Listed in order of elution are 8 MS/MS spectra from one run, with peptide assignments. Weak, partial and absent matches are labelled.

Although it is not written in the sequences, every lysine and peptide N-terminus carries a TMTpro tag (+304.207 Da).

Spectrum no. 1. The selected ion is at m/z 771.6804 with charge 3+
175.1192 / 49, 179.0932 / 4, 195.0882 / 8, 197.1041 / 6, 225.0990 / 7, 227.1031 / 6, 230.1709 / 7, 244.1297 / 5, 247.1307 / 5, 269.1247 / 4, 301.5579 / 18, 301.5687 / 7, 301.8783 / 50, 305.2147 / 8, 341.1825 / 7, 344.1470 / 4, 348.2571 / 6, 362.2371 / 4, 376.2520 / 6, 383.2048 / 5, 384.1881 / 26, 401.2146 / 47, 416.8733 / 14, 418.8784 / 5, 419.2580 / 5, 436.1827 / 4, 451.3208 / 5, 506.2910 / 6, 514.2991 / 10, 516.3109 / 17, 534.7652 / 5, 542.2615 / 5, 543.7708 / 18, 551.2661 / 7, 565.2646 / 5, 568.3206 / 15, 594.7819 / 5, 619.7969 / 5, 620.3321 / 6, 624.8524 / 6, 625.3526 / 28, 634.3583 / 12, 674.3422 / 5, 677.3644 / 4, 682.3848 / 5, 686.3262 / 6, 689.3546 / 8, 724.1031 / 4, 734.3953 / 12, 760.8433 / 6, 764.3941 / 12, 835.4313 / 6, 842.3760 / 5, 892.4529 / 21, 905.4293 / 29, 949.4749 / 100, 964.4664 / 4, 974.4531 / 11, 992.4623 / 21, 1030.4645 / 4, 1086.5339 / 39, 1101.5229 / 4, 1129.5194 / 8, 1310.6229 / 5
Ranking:
#1 GGSGGS(ph)TDSHHGGASYIPER [75%]
#2 GGSGGST(ph)DSHHGGASYIPER [20%]
The fragments leave the site open.
Fragment matches (best match):
  949.4749 y9
  175.1192 y1
  401.2146 y3
  1086.5339 y10
  905.4293 b8-H3PO4
  384.1881 y3-NH3
  892.4529 y8
  992.4623 b9-H3PO4
  543.7708 y10^2
  764.3941 y6
  514.2991 y4
  305.2147 intact tag
  1129.5194 b10-H3PO4
  195.0882 internal HG
  689.3546 b6-H3PO4
  225.0990 internal SH
  227.1031 internal PE
  506.2910 b3
  620.3321 b5
  835.4313 y7
  197.1041 internal SH-CO
  1310.6229 y12
  534.7652 y10-H2O^2
  383.2048 y3-H2O
  419.2580 b2
  565.2646 b10-H3PO4^2
  677.3644 y5
  362.2371 b1

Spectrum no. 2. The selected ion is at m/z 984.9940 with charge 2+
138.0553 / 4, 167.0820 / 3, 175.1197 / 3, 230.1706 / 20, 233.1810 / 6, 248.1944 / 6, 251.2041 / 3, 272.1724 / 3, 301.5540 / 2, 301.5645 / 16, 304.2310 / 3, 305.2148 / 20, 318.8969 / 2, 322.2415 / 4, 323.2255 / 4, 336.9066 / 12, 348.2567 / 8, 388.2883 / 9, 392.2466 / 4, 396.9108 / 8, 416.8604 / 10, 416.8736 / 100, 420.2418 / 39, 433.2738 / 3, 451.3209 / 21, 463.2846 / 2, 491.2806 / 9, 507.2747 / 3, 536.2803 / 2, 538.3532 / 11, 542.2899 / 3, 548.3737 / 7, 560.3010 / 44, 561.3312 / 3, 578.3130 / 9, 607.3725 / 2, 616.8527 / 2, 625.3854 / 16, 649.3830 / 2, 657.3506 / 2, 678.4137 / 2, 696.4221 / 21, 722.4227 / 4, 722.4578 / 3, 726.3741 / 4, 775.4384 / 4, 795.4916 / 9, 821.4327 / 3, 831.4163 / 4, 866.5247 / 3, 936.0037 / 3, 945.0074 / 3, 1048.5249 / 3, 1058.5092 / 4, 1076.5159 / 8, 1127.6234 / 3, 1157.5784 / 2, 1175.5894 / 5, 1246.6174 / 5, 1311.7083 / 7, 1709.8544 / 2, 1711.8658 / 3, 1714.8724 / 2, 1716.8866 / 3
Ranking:
#1 DAS(ph)PSSSSAVASSK [95%]
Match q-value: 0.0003
Fragment matches:
  560.3010 b3-H3PO4
  420.2418 b1
  451.3209 y1
  696.4221 y4
  305.2148 intact tag
  625.3854 y3
  538.3532 y2
  491.2806 b2
  795.4916 y5
  1076.5159 b9-H3PO4
  1311.7083 y11
  1246.6174 b11-H3PO4
  1175.5894 b10-H3PO4
  392.2466 a1
  831.4163 b6-H3PO4
  866.5247 y6
  936.0037 prec-H3PO4^2
  1127.6234 y9
  463.2846 a2
  678.4137 y4-H2O
  657.3506 b4-H3PO4
  607.3725 y3-H2O

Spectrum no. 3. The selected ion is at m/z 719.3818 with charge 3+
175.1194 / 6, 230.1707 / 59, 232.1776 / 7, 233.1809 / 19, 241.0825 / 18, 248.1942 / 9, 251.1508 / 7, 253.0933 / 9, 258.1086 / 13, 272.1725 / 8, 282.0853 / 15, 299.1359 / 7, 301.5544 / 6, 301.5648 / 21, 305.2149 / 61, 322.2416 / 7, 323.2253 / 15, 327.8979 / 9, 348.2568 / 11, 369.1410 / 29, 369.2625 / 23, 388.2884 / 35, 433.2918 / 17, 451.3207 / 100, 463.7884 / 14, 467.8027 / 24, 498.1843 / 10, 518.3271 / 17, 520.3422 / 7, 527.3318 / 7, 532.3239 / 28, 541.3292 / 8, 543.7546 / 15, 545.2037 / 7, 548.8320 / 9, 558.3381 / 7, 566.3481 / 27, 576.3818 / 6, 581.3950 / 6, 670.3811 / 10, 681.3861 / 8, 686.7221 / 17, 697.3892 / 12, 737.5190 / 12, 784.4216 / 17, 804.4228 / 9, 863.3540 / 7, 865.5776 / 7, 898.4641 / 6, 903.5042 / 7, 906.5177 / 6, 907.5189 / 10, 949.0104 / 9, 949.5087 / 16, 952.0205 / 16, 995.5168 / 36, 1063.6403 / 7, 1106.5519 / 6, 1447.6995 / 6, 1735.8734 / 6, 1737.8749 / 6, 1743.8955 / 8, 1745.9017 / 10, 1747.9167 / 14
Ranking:
#1 KQS(ph)EPNSMDK [99%]
Fragment matches:
  451.3207 y1
  305.2149 intact tag
  995.5168 y6
  532.3239 b4-H3PO4^2
  566.3481 y2
  467.8027 b3-H3PO4^2
  369.2625 b1^2
  433.2918 b2^2
  784.4216 y4
  686.7221 prec-H3PO4^3
  697.3892 y3
  737.5190 b1
  804.4228 b9-H3PO4^2
  681.3861 b7-H3PO4^2
  1063.6403 b4-H3PO4
  299.1359 internal PNS
  545.2037 internal PNSMD
  865.5776 b2
  898.4641 y5
  1106.5519 y7-H2O

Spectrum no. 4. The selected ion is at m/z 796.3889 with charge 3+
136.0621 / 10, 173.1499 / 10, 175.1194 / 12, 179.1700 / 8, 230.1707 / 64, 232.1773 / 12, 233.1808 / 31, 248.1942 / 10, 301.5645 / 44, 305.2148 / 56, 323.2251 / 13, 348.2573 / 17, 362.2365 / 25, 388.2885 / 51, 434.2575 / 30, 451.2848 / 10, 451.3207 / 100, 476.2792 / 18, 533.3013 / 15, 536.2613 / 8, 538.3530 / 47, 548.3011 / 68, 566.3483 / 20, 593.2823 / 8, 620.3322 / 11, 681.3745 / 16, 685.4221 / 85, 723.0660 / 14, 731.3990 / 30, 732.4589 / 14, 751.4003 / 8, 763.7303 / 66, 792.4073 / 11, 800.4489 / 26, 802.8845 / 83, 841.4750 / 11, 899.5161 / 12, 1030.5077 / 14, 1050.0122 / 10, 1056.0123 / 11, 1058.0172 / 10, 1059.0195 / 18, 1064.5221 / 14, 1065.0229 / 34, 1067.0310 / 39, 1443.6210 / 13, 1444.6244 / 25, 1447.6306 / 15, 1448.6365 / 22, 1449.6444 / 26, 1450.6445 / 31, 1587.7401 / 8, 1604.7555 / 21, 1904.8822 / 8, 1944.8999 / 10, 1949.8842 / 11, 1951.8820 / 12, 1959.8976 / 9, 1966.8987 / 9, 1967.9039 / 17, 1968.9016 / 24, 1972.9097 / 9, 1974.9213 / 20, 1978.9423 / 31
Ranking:
#1 GNGSGGS(ph)RENSTVDFSK [50%]
#2 GNGSGGSRENS(ph)TVDFSK [20%]
#3 GNGSGGSRENST(ph)VDFSK [15%]
#4 GNGS(ph)GGSRENSTVDFSK [10%]
The fragments leave the site open.
Fragment matches (best match):
  451.3207 y1
  685.4221 y3
  802.8845 b14-H3PO4^2
  763.7303 prec-H3PO4^3
  305.2148 intact tag
  538.3530 y2
  800.4489 y4
  362.2365 b1
  1604.7555 b14-H3PO4
  476.2792 b2
  533.3013 b3
  899.5161 y5
  620.3322 b4

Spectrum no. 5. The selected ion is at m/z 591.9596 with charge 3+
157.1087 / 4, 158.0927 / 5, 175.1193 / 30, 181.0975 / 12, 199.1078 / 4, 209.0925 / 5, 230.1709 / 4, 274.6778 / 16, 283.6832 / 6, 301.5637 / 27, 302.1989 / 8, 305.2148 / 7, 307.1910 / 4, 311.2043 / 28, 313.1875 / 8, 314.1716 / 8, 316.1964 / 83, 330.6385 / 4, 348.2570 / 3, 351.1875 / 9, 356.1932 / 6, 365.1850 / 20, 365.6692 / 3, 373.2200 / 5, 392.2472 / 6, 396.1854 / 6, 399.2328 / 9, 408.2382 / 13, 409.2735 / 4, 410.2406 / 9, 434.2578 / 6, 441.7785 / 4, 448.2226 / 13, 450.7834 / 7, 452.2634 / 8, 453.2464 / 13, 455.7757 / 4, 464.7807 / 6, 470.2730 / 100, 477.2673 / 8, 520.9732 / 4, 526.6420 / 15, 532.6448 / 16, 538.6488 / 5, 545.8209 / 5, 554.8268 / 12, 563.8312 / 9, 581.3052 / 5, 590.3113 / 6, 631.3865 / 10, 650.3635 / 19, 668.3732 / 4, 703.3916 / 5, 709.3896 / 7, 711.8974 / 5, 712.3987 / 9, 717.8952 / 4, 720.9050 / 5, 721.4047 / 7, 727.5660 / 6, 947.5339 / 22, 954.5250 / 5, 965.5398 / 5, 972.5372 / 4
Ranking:
#1 SRT(ph)PSLPT(ph)PPTR [70%]
#2 SRT(ph)PS(ph)LPTPPTR [30%]
The fragments leave the site open.
Fragment matches (best match):
  470.2730 y4
  316.1964 b3-H3PO4^2
  175.1193 y1
  947.5339 y9-H3PO4
  365.1850 b3^2
  650.3635 y6-H3PO4
  274.6778 b2^2
  448.2226 b5-H2O^2
  453.2464 y4-NH3
  408.2382 b5-H3PO4^2
  181.0975 internal PT-H2O
  631.3865 b3-H3PO4
  452.2634 y4-H2O
  305.2148 intact tag
  464.7807 b6-H3PO4^2
  392.2472 b1
  356.1932 y3-NH3
  373.2200 y3
  158.0927 y1-NH3
  157.1087 y1-H2O
  199.1078 internal PT
  365.6692 y6-H2O^2

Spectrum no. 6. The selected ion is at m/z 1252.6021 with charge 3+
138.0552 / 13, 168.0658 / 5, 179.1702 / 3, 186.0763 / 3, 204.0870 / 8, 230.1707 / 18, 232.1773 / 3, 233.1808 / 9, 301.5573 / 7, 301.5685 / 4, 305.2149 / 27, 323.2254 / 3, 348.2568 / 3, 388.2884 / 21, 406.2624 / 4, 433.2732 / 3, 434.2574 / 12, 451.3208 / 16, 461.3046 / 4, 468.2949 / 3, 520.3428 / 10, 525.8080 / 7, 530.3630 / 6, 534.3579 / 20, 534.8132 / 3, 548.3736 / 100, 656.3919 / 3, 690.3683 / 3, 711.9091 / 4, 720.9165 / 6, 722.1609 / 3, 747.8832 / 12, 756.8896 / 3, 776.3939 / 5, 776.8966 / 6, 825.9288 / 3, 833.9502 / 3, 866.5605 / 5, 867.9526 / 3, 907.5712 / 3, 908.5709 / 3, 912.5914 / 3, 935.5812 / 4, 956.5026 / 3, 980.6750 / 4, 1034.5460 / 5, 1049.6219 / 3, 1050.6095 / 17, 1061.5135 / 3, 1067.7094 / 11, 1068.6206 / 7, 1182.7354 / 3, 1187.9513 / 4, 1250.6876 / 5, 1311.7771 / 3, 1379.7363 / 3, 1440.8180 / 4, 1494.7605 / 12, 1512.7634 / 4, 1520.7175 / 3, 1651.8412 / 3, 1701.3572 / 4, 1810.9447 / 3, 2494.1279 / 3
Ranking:
#1 QKSDAEEDGVT(ph)GS(ph)QDEEDSKPK [90%]
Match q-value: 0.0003
Fragment matches:
  548.3736 y2
  305.2149 intact tag
  534.3579 y4^2
  1050.6095 b4-NH3
  451.3208 y1
  747.8832 b8-NH3^2
  1494.7605 b8-NH3
  1067.7094 y4
  520.3428 internal KS
  525.8080 b4-NH3^2
  720.9165 y7^2
  776.8966 b9-NH3^2+i
  530.3630 y2-H2O
  776.3939 b9-NH3^2
  1250.6876 b6-NH3
  935.5812 b3-NH3
  1440.8180 y7
  980.6750 y3
  711.9091 y7-H2O^2
  433.2732 b1
  690.3683 b7-NH3^2
  656.3919 y6^2
  1311.7771 y6
  468.2949 b3-NH3^2
  1182.7354 y5
  833.9502 y9-NH3^2
  1049.6219 b4-H2O
  1379.7363 b7-NH3
  825.9288 b10-NH3^2

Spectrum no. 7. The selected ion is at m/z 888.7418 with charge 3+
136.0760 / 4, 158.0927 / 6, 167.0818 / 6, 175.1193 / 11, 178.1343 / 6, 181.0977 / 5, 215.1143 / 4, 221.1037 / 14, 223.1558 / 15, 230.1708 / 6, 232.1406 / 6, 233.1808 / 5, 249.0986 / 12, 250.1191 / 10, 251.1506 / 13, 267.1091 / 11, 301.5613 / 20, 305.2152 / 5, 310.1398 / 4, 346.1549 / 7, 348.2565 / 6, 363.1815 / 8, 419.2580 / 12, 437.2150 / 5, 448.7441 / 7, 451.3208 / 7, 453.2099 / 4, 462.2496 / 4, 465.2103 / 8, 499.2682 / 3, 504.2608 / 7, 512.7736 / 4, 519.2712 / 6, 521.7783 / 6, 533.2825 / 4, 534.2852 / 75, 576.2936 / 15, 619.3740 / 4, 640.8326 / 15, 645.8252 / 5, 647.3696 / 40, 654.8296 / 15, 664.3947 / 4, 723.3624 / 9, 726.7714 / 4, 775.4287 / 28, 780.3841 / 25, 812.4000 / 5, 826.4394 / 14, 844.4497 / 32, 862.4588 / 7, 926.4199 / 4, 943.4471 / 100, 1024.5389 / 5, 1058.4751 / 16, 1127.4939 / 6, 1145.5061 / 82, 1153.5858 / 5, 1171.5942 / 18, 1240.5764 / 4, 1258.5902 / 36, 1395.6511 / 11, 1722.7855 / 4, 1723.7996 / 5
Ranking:
#1 NDLQS(ph)PTEHISDYGFGGVMGR [80%]
#2 NDLQSPT(ph)EHISDYGFGGVMGR [15%]
The fragments leave the site open.
Fragment matches (best match):
  943.4471 y9
  1145.5061 y11
  534.2852 b2
  647.3696 b3
  1258.5902 y12
  844.4497 b5-H3PO4
  775.4287 b4
  780.3841 y8
  1171.5942 b8-H3PO4
  1058.4751 y10
  654.8296 b9-H3PO4^2
  223.1558 internal HI-CO
  576.2936 y6
  251.1506 internal HI
  249.0986 internal EH-H2O
  419.2580 b1
  1395.6511 y13
  267.1091 internal EH
  175.1193 y1
  723.3624 y7
  465.2103 internal PTEH
  363.1815 y3
  346.1549 y3-NH3
  158.0927 y1-NH3
  232.1406 y2
  519.2712 y5
  1127.4939 y11-H2O
  305.2152 intact tag
  1723.7996 y16+i
  812.4000 b12-H3PO4^2
  462.2496 y4
  453.2099 internal HISD
  1722.7855 y16
  1240.5764 y12-H2O
  926.4199 y9-NH3
  619.3740 a3
  215.1143 y2-NH3
  136.0760 Imm-Y

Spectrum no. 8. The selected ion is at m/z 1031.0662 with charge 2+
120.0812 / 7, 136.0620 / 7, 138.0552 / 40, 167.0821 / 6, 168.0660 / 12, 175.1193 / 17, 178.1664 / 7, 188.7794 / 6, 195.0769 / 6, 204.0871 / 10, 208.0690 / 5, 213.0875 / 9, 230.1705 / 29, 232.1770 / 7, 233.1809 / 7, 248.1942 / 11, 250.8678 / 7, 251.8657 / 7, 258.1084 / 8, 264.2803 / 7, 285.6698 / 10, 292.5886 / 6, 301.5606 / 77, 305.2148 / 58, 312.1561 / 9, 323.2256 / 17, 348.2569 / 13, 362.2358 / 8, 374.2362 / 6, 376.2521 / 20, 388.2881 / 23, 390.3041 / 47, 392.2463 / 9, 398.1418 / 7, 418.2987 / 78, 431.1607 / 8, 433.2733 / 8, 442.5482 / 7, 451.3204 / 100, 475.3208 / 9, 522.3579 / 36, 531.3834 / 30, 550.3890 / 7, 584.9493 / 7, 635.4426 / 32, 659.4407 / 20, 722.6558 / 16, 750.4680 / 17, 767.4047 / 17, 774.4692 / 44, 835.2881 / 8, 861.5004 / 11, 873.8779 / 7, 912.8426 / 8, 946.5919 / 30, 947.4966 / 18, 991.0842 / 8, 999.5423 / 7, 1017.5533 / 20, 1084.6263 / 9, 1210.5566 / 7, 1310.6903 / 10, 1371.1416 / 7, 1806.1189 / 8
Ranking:
#1 LLQDSSS(ph)PVDLAK [70%]
#2 LLQDSS(ph)SPVDLAK [30%]
The fragments leave the site open.
Fragment matches (best match):
  451.3204 y1
  418.2987 b1
  305.2148 intact tag
  390.3041 a1
  774.4692 b4
  522.3579 y2
  635.4426 y3
  531.3834 b2
  946.5919 y6
  1017.5533 b7-H3PO4
  659.4407 b3
  750.4680 y4
  861.5004 b5
  312.1561 internal PVD

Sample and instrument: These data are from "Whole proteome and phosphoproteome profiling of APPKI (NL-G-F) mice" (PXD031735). This one is from Mus musculus. Brains lysed, digested, labeled with 16 TMT tags and pooled; basic pH RP fractionation, 95% phosphopeptide enrichment and 5% whole proteome; nano-LC 2.5 h (proteome) or 4 h (phospho) gradient on Q Exactive HF. Enzyme: trypsin. Peptides were fragmented with HCD and the spectra were recorded on Q Exactive HF.